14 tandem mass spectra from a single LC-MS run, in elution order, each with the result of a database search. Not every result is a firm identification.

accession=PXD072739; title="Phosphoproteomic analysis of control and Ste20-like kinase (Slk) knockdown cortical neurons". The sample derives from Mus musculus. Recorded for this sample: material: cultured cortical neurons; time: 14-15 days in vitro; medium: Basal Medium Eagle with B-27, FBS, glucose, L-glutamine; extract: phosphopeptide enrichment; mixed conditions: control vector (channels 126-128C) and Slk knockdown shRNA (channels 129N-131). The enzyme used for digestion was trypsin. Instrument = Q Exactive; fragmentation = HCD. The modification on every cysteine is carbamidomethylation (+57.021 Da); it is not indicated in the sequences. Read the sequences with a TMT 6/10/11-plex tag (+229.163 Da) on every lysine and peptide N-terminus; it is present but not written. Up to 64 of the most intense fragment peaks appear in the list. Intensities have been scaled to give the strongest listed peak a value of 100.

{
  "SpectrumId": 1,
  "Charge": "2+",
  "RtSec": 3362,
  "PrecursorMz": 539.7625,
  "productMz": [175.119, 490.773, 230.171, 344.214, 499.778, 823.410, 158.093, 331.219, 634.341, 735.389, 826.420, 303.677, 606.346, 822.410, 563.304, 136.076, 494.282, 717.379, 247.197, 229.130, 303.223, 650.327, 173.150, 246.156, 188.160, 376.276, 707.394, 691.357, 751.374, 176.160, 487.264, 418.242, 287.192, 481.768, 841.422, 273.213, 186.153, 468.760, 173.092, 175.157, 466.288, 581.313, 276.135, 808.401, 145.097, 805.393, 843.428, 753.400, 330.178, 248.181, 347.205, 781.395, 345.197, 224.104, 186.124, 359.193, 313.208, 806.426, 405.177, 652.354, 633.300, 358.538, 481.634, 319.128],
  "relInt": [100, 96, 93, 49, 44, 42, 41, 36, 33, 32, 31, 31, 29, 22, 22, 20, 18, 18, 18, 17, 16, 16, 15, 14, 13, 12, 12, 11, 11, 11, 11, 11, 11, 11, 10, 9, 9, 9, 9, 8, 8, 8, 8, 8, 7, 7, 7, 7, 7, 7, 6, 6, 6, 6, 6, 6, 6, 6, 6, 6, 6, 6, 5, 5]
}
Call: TYS[+79.9663]ATAR - very likely, 95%
Ion assignments: 136.076 (imm Y) | 145.097 (int AT-CO) | 158.093 (y(1)-NH3) | 173.092 (int AT) | 175.119 (y(1)) | 229.130 (y(2)-NH3) | 230.171 (whole tag) | 246.156 (y(2)) | 303.223 (a(1)) | 330.178 (y(3)-NH3) | 331.219 (b(1)) | 347.205 (y(3)) | 418.242 (y(4)) | 466.288 (a(2)) | 487.264 (y(5)-H3PO4) | 490.773 (parent-H3PO4 2+) | 494.282 (b(2)) | 563.304 (b(3)-H3PO4) | 634.341 (b(4)-H3PO4) | 650.327 (y(6)-H3PO4) | 735.389 (b(5)-H3PO4) | 806.426 (b(6)-H3PO4)

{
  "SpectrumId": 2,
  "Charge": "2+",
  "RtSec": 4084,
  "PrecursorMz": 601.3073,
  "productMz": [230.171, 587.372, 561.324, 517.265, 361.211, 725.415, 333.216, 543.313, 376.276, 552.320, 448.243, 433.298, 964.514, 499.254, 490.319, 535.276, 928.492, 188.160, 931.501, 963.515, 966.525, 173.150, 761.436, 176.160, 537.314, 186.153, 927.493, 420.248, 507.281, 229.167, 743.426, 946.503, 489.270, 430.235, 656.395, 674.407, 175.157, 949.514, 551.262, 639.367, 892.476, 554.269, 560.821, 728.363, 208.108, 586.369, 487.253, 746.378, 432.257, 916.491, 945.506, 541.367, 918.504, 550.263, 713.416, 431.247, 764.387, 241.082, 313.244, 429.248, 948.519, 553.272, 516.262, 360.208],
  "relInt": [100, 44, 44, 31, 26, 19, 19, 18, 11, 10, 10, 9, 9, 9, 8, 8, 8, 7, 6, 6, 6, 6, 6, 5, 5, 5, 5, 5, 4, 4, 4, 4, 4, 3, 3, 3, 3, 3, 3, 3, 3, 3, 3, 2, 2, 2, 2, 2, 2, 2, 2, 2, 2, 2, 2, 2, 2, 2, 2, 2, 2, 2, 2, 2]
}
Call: MSS[+79.9663]PGGK - very likely, 95%
Ion assignments: 230.171 (whole tag) | 333.216 (a(1)) | 361.211 (b(1)) | 376.276 (y(1)) | 420.248 (a(2)) | 430.235 (b(2)-H2O) | 433.298 (y(2)) | 448.243 (b(2)) | 490.319 (y(3)) | 517.265 (b(3)-H3PO4) | 552.320 (parent-H3PO4 2+) | 587.372 (y(4)) | 656.395 (y(5)-H3PO4) | 728.363 (b(6)-H3PO4) | 743.426 (y(6)-H3PO4)

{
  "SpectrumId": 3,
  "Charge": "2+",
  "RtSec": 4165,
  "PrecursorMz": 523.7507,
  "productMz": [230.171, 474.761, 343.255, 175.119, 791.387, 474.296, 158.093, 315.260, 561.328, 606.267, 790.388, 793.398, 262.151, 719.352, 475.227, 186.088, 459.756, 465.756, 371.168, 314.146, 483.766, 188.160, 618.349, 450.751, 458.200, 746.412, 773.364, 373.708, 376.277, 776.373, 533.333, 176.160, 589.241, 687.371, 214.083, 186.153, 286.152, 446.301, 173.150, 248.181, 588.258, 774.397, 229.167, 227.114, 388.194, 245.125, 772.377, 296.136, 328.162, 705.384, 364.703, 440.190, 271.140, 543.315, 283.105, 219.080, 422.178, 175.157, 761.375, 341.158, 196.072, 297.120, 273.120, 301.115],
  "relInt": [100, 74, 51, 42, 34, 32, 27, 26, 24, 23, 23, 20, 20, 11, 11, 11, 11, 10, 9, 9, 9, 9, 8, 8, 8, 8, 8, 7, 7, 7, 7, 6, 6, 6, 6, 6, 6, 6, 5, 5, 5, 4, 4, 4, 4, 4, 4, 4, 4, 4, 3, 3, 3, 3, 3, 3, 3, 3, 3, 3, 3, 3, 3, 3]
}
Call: LMSGS[+79.9663]SR - likely, 80%; alternatively LMSGSS[+79.9663]R - long shot, 20%
The peaks do not settle the modification site.
Ion assignments (best match): 158.093 (y(1)-NH3) | 175.119 (y(1)) | 219.080 (int MS) | 230.171 (whole tag) | 245.125 (y(2)-NH3) | 262.151 (y(2)) | 315.260 (a(1)) | 343.255 (b(1)) | 388.194 (y(4)-H3PO4) | 446.301 (a(2)) | 474.296 (b(2)) | 474.761 (parent-H3PO4 2+) | 475.227 (y(5)-H3PO4) | 533.333 (a(3)) | 543.315 (b(3)-H2O) | 561.328 (b(3)) | 606.267 (y(6)-H3PO4) | 618.349 (b(4)) | 687.371 (b(5)-H3PO4) | 774.397 (b(6)-H3PO4)

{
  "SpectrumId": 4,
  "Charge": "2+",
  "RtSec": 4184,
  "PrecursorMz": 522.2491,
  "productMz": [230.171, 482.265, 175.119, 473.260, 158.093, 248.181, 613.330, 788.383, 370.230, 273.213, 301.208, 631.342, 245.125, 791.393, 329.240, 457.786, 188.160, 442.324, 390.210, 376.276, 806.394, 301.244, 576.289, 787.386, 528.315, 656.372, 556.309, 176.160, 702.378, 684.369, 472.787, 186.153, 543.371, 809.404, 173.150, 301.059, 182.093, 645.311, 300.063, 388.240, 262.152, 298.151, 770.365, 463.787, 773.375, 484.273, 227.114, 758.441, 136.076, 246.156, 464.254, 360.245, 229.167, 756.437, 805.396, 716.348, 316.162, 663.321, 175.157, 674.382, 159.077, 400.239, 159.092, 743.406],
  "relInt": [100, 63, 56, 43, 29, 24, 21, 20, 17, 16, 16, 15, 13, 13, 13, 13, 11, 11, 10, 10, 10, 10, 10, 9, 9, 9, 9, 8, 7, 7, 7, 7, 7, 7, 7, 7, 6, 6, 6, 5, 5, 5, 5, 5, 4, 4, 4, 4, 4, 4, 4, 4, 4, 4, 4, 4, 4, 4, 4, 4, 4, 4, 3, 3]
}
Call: AS[+79.9663]WGASR - near certain, 99%
Ion assignments: 158.093 (y(1)-NH3) | 159.092 (imm W) | 175.119 (y(1)) | 230.171 (whole tag) | 245.125 (y(2)-NH3) | 262.152 (y(2)) | 273.213 (a(1)) | 301.208 (b(1)) | 316.162 (y(3)-NH3) | 370.230 (b(2)-H3PO4) | 390.210 (y(4)) | 473.260 (parent-H3PO4 2+) | 556.309 (b(3)-H3PO4) | 576.289 (y(5)) | 613.330 (b(4)-H3PO4) | 645.311 (y(6)-H3PO4) | 684.369 (b(5)-H3PO4)

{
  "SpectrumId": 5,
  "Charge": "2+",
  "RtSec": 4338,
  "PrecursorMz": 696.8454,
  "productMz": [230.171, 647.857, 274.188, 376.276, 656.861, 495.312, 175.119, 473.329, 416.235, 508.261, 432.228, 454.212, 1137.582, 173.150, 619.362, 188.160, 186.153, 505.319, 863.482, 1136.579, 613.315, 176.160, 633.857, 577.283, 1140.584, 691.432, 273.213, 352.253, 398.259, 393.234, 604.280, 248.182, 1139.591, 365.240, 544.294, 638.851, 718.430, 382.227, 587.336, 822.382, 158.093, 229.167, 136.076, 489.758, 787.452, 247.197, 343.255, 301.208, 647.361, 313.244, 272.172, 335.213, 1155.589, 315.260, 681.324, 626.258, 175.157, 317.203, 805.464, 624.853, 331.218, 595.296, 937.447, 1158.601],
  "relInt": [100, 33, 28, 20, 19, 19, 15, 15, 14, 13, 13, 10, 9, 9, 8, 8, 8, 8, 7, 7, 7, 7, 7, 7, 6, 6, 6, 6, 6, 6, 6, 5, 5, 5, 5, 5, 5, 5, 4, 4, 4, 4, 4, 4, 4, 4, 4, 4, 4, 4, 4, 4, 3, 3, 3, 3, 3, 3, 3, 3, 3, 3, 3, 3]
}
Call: YDS[+79.9663]VNEK - near certain, 99%
Ion assignments: 136.076 (imm Y) | 230.171 (whole tag) | 365.240 (a(1)) | 376.276 (y(1)) | 393.234 (b(1)) | 505.319 (y(2)) | 508.261 (b(2)) | 577.283 (b(3)-H3PO4) | 619.362 (y(3)) | 647.857 (parent-H3PO4 2+) | 718.430 (y(4)) | 787.452 (y(5)-H3PO4)

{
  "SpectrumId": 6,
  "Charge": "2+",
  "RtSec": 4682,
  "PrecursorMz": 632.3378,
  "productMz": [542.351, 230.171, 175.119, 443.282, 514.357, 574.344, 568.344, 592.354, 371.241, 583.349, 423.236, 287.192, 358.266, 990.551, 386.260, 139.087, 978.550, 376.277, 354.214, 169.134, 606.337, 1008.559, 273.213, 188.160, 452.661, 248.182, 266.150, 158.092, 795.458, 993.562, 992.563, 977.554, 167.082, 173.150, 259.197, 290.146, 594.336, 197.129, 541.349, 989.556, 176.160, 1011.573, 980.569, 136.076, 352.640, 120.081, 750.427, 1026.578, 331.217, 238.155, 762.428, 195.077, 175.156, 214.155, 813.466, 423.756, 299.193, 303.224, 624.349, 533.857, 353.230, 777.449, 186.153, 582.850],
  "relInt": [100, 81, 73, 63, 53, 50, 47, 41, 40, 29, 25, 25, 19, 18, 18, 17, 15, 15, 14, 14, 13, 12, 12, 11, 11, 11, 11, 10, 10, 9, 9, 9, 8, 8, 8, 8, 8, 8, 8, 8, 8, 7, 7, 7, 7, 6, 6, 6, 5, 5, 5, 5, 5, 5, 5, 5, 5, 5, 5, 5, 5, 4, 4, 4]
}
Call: GVGVPSS[+79.9663]PVR - very likely, 90%; alternatively GVGVPS[+79.9663]SPVR - long shot, 10%
The peaks do not settle the modification site.
Ion assignments (best match): 158.092 (y(1)-NH3) | 175.119 (y(1)) | 230.171 (whole tag) | 259.197 (a(1)) | 287.192 (b(1)) | 353.230 (y(3)-H2O) | 354.214 (y(3)-NH3) | 358.266 (a(2)) | 371.241 (y(3)) | 386.260 (b(2)) | 443.282 (b(3)) | 514.357 (a(4)) | 542.351 (b(4)) | 583.349 (parent-H3PO4 2+) | 624.349 (y(6)-H3PO4) | 795.458 (b(7)-H3PO4)

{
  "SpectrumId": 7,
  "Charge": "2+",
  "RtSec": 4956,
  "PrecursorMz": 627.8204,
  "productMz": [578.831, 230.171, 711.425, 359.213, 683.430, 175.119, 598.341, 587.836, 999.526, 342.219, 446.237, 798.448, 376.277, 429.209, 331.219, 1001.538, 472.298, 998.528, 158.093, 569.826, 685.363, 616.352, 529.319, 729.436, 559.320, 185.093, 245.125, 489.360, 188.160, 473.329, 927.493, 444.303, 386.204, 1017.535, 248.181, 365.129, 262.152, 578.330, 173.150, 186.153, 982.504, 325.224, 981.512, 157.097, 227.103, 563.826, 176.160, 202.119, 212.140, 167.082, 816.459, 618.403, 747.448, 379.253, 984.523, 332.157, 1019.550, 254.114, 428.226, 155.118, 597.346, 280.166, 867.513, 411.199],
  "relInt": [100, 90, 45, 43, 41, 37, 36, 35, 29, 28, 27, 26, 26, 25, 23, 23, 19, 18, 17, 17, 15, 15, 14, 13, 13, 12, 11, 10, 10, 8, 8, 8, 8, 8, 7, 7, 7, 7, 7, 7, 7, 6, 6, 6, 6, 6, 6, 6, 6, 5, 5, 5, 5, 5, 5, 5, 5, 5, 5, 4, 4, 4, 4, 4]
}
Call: ELGS[+79.9663]LPSSR - near certain, 98%
Ion assignments: 157.097 (int PS-CO) | 158.093 (y(1)-NH3) | 167.082 (int PS-H2O) | 175.119 (y(1)) | 185.093 (int PS) | 230.171 (whole tag) | 245.125 (y(2)-NH3) | 262.152 (y(2)) | 280.166 (y(5) 2+) | 331.219 (a(1)) | 332.157 (y(3)-NH3) | 359.213 (b(1)) | 428.226 (y(4)-H2O) | 429.209 (y(4)-NH3) | 444.303 (a(2)) | 446.237 (y(4)) | 472.298 (b(2)) | 529.319 (b(3)) | 559.320 (y(5)) | 578.831 (parent-H3PO4 2+) | 598.341 (b(4)-H3PO4) | 685.363 (y(7)-H3PO4) | 711.425 (b(5)-H3PO4) | 798.448 (y(8)-H3PO4)

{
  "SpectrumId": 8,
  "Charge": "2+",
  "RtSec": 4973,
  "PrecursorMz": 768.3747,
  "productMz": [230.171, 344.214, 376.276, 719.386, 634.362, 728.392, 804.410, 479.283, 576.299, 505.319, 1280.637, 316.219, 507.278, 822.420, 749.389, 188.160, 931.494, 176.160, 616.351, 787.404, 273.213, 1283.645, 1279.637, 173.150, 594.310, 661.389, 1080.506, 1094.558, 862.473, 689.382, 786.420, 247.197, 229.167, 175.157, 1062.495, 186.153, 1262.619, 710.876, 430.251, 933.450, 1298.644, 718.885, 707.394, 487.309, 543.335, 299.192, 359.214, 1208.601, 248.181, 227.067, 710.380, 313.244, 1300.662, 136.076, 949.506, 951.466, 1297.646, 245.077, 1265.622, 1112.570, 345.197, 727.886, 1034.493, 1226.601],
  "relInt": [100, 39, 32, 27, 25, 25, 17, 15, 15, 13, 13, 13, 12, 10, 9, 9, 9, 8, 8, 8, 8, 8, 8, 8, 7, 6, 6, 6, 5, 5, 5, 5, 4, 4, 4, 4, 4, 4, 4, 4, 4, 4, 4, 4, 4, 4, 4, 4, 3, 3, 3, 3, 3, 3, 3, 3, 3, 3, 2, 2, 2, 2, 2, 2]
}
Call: NYS[+79.9663]LDEEK - near certain, 99%
Ion assignments: 136.076 (imm Y) | 227.067 (int DE-H2O) | 230.171 (whole tag) | 245.077 (int DE) | 316.219 (a(1)) | 344.214 (b(1)) | 376.276 (y(1)) | 479.283 (a(2)) | 487.309 (y(2)-H2O) | 505.319 (y(2)) | 507.278 (b(2)) | 576.299 (b(3)-H3PO4) | 616.351 (y(3)-H2O) | 634.362 (y(3)) | 689.382 (b(4)-H3PO4) | 719.386 (parent-H3PO4 2+) | 749.389 (y(4)) | 804.410 (b(5)-H3PO4) | 862.473 (y(5)) | 931.494 (y(6)-H3PO4) | 933.450 (b(6)-H3PO4) | 1062.495 (b(7)-H3PO4) | 1094.558 (y(7)-H3PO4)

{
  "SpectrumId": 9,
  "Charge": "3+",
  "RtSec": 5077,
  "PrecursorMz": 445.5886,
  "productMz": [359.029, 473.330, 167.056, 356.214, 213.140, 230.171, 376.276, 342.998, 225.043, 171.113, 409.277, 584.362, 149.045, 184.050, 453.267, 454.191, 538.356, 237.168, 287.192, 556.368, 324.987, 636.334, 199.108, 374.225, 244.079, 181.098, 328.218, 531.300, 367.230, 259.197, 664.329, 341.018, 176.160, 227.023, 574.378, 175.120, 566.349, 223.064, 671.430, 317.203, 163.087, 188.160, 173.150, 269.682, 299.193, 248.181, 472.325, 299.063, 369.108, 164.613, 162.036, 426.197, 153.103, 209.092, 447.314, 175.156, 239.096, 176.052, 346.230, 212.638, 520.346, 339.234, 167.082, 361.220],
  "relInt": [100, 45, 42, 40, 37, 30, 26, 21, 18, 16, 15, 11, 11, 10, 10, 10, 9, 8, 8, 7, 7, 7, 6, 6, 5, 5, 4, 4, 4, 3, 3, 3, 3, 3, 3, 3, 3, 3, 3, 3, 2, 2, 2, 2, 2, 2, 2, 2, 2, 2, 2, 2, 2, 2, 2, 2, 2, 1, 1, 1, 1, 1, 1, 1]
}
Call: GS[+79.9663]PLPTPK - very likely, 95%
Ion assignments: 230.171 (whole tag) | 237.168 (y(2) 2+) | 259.197 (a(1)) | 287.192 (b(1)) | 356.214 (b(2)-H3PO4) | 376.276 (y(1)) | 426.197 (a(2)) | 453.267 (b(3)-H3PO4) | 454.191 (b(2)) | 473.330 (y(2)) | 556.368 (y(3)-H2O) | 566.349 (b(4)-H3PO4) | 574.378 (y(3)) | 636.334 (a(4)) | 664.329 (b(4)) | 671.430 (y(4))

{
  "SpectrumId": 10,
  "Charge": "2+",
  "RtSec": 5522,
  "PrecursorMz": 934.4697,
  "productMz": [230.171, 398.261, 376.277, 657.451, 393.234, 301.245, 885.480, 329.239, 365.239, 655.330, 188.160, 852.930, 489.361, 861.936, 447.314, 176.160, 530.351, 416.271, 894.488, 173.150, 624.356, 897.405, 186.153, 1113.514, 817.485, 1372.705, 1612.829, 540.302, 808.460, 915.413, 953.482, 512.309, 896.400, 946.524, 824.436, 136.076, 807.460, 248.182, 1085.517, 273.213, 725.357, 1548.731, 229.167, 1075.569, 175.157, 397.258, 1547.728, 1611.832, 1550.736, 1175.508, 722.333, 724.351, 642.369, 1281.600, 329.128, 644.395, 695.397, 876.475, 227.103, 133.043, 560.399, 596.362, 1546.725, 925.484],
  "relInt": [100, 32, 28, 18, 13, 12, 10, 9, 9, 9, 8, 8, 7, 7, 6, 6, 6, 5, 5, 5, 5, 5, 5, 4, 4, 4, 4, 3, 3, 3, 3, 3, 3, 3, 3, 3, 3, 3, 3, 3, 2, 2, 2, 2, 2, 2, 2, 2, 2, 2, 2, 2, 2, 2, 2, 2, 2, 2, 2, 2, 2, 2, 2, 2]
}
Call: VS[+79.9663]PEAEECPALK - near certain, 99%
Ion assignments: 133.043 (imm C(cam)) | 230.171 (whole tag) | 301.245 (a(1)) | 329.128 (int CPA) | 329.239 (b(1)) | 376.277 (y(1)) | 398.261 (b(2)-H3PO4) | 489.361 (y(2)) | 560.399 (y(3)) | 624.356 (b(4)-H3PO4) | 657.451 (y(4)) | 695.397 (b(5)-H3PO4) | 722.333 (b(4)) | 817.485 (y(5)) | 824.436 (b(6)-H3PO4) | 885.480 (parent-H3PO4 2+) | 946.524 (y(6)) | 953.482 (b(7)-H3PO4) | 1075.569 (y(7)) | 1113.514 (b(8)-H3PO4) | 1281.600 (b(10)-H3PO4) | 1372.705 (y(10))

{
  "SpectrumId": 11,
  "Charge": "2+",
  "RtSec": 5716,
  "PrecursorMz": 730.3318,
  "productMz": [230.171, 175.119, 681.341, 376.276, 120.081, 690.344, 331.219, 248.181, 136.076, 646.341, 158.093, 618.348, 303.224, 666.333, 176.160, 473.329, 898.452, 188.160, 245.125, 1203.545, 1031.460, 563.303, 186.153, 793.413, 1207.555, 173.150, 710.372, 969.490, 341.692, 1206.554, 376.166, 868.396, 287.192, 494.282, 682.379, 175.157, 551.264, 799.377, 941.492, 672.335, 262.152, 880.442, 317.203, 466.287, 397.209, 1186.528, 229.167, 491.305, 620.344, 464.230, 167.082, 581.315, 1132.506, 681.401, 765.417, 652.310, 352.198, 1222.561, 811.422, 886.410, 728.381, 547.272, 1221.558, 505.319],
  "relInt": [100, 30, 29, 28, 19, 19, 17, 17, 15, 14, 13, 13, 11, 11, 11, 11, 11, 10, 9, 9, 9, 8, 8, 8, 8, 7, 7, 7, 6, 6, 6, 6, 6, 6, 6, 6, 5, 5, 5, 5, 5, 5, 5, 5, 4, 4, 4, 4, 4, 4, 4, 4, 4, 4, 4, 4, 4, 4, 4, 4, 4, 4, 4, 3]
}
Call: TYS[+79.9663]FTSAMSR - very likely, 90%; alternatively TYSFT[+79.9663]SAMSR - long shot, 5%
The peaks do not settle the modification site.
Ion assignments (best match): 120.081 (imm F) | 136.076 (imm Y) | 158.093 (y(1)-NH3) | 175.119 (y(1)) | 230.171 (whole tag) | 245.125 (y(2)-NH3) | 262.152 (y(2)) | 303.224 (a(1)) | 331.219 (b(1)) | 376.166 (y(3)-NH3) | 464.230 (y(4)) | 466.287 (a(2)) | 494.282 (b(2)) | 551.264 (y(5)) | 563.303 (b(3)-H3PO4) | 652.310 (y(6)) | 681.341 (parent-H3PO4 2+) | 710.372 (b(4)-H3PO4) | 799.377 (y(7)) | 811.422 (b(5)-H3PO4) | 868.396 (y(8)-H3PO4) | 898.452 (b(6)-H3PO4) | 969.490 (b(7)-H3PO4) | 1031.460 (y(9)-H3PO4)

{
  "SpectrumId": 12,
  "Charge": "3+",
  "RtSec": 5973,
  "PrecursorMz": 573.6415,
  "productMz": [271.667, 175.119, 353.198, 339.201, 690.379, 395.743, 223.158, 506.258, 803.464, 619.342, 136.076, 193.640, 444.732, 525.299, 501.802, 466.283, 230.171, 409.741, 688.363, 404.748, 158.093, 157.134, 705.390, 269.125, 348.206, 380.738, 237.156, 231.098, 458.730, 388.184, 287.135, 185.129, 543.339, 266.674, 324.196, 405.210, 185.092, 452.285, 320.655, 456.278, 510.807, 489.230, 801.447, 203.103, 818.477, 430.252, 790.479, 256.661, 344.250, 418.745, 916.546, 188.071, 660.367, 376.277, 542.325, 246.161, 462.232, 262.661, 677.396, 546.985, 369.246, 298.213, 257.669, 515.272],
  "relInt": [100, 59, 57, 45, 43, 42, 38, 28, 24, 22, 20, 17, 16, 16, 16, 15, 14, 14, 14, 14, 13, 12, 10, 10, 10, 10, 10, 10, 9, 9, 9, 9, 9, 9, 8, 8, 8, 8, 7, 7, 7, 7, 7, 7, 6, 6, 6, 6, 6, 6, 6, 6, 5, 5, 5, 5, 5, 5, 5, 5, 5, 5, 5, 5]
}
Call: RSS[+79.9663]YLLAITTER - very likely, 95%
Ion assignments: 136.076 (imm Y) | 157.134 (int LA-CO) | 158.093 (y(1)-NH3) | 175.119 (y(1)) | 185.092 (int TT-H2O) | 185.129 (int LA) | 193.640 (b(1) 2+) | 203.103 (int TT) | 230.171 (whole tag) | 231.098 (int TE) | 237.156 (b(2) 2+) | 271.667 (b(3)-H3PO4 2+) | 287.135 (y(2)-NH3) | 298.213 (int LLA) | 320.655 (b(3) 2+) | 353.198 (b(4)-H3PO4 2+) | 388.184 (y(3)-NH3) | 405.210 (y(3)) | 409.741 (b(5)-H3PO4 2+) | 456.278 (b(2)-NH3) | 458.730 (b(5) 2+) | 466.283 (b(6)-H3PO4 2+) | 489.230 (y(4)-NH3) | 501.802 (b(7)-H3PO4 2+) | 506.258 (y(4)) | 515.272 (b(6) 2+) | 542.325 (b(3)-H3PO4) | 619.342 (y(5)) | 690.379 (y(6)) | 705.390 (b(4)-H3PO4) | 803.464 (y(7)) | 818.477 (b(5)-H3PO4) | 916.546 (y(8))

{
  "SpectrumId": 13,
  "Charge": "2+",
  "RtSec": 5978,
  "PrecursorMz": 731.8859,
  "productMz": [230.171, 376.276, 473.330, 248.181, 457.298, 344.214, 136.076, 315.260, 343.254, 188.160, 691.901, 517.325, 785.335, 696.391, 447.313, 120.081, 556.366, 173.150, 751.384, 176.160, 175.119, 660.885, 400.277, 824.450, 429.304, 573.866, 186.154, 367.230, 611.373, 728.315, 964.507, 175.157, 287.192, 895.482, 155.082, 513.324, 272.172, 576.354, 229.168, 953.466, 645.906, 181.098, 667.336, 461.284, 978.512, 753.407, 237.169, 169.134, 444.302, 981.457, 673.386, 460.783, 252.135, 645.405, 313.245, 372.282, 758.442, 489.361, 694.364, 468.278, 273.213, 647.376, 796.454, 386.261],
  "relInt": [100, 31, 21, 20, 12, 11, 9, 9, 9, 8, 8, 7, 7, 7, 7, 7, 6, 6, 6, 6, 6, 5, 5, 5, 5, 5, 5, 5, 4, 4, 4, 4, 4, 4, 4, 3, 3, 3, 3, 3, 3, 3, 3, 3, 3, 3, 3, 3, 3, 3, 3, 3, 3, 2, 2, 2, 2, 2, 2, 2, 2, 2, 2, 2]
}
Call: ITS[+79.9663]FEEAK - near certain, 98%
Ion assignments: 120.081 (imm F) | 230.171 (whole tag) | 315.260 (a(1)) | 343.254 (b(1)) | 376.276 (y(1)) | 429.304 (y(2)-H2O) | 444.302 (b(2)) | 447.313 (y(2)) | 513.324 (b(3)-H3PO4) | 576.354 (y(3))

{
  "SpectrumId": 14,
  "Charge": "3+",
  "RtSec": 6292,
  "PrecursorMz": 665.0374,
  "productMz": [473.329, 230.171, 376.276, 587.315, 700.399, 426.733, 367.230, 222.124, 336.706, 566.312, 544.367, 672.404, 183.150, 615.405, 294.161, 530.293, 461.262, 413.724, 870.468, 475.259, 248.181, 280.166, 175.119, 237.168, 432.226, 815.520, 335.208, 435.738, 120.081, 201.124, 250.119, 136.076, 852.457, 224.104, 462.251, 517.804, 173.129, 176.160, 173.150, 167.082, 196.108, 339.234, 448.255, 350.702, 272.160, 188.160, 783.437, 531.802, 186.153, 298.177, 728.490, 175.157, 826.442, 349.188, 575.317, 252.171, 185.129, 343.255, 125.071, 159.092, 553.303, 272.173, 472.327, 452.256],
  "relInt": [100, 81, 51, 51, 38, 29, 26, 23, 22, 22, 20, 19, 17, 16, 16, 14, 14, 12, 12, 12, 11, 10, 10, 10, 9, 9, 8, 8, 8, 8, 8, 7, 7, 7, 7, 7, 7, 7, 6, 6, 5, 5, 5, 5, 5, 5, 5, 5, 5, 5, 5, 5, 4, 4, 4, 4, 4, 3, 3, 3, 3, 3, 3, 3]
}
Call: HYGITS[+79.9663]PISLAAPK - very likely, 85%; alternatively HYGIT[+79.9663]SPISLAAPK - long shot, 10%
The peaks do not settle the modification site.
Ion assignments (best match): 136.076 (imm Y) | 173.129 (int IS-CO) | 185.129 (int LA) | 201.124 (int IS) | 230.171 (whole tag) | 237.168 (y(2) 2+) | 272.160 (int GIT) | 280.166 (int PIS-H2O) | 294.161 (b(3) 2+) | 298.177 (int PIS) | 339.234 (a(1)) | 350.702 (b(4) 2+) | 367.230 (b(1)) | 376.276 (y(1)) | 435.738 (b(6)-H3PO4 2+) | 473.329 (y(2)) | 530.293 (b(2)) | 544.367 (y(3)) | 587.315 (b(3)) | 615.405 (y(4)) | 672.404 (a(4)) | 700.399 (b(4)) | 728.490 (y(5)) | 783.437 (b(5)-H2O) | 815.520 (y(6)) | 870.468 (b(6)-H3PO4)